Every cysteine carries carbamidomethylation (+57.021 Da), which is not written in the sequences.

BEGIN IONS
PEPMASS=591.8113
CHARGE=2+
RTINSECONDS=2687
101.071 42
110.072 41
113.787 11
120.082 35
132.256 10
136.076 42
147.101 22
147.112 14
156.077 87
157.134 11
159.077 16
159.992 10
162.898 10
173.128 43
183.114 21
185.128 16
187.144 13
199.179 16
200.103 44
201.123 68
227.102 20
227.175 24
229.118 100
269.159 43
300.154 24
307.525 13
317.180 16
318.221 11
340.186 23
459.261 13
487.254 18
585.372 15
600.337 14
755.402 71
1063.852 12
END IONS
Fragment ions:
ion	m/z
immonium Q	101.071
immonium H	110.072
immonium F	120.082
y1	156.077
internal AQ	200.103
a2	201.123
internal PE	227.102
b2	229.118
y2	269.159
b3	300.154
internal PEL	340.186
internal PELF	487.254
internal PELFI	600.337
y6	755.402
Proposed sequence: LDAQPELFIH (firm)
Formula: C55H83N13O16
Mass error: -0.0 ppm
Explained intensity: 64%
Precursor neutral mass: 1181.608 Da

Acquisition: Taxonomy: Oryza sativa. Seedlings treated with ethylene, proteins extracted in NP-40 IP buffer, GFP-Trap bead immunoprecipitation, elution in SDS loading buffer; LC-MS/MS on a Q Exactive. Sample conditions: material: etiolated seedlings; treatment: ethylene; dose: 10 μL/L; time: 8 h ethylene, 2-day-old seedlings; extract: GFP-Trap immunoprecipitation. The proteins were cleaved with trypsin. Source instrument: Q Exactive.